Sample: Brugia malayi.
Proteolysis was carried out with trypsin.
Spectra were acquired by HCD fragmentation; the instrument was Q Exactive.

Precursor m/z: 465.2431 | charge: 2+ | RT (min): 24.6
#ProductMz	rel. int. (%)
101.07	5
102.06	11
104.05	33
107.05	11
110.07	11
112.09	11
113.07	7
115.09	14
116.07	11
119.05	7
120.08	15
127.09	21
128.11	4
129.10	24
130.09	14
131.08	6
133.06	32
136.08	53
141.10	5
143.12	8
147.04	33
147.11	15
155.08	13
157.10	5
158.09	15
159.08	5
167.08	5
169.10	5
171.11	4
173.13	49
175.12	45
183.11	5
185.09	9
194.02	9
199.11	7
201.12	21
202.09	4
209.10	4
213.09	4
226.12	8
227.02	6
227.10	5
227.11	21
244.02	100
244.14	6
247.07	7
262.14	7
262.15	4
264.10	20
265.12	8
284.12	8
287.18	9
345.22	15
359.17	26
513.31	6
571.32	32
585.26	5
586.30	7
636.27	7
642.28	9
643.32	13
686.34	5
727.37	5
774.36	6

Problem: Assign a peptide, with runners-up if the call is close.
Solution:
#1 SRDPEGLR (confidence 0.99)

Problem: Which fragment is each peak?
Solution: {"175.12": "y1", "345.22": "y3", "571.32": "y5", "686.34": "y6", "244.14": "b2", "359.17": "b3", "585.26": "b5", "642.28": "b6", "158.09": "y1-NH3", "227.11": "b2-NH3", "102.06": "imm. E", "112.09": "imm. R-NH3"}

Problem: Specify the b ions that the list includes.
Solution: b2, b3, b5 and b6.